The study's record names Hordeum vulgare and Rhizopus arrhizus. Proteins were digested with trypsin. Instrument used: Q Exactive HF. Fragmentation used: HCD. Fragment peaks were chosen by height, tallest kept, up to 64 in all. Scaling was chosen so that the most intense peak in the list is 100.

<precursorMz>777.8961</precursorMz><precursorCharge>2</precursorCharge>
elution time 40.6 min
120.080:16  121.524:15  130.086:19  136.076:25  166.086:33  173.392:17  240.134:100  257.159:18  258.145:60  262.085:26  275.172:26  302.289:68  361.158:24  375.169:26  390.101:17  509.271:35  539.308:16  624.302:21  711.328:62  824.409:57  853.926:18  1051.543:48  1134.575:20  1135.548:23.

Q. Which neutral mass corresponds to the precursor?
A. From (m/z − 1.00728) × 2 we get 1553.778 Da.

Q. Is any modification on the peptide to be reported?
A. Yes, specifically oxidation on M5.

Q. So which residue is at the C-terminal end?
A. Lysine, K.

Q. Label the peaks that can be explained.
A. 275.172 -> y2 +QK; 509.271 -> y4 +AY; 624.302 -> y5 +D; 711.328 -> y6 +S; 824.409 -> y7 +L; 1051.543 -> y9 +NL; 258.145 -> b3 +GTV; 130.086 -> y1-NH3; 257.159 -> y2-H2O; 1134.575 -> y10-CH4SO; 240.134 -> b3-H2O; 262.085 -> internal-M[Oxidation]N; 375.169 -> internal-M[Oxidation]NL; 136.076 -> Imm-Y

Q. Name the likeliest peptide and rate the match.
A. GTVVM[Oxidation]NLLSDAYQK
Probability correct: 99%

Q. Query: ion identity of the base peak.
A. The ion at m/z 240.134 is b3-H2O, corresponding to the first 3 residues (GTV), charge 1+ after loss of water.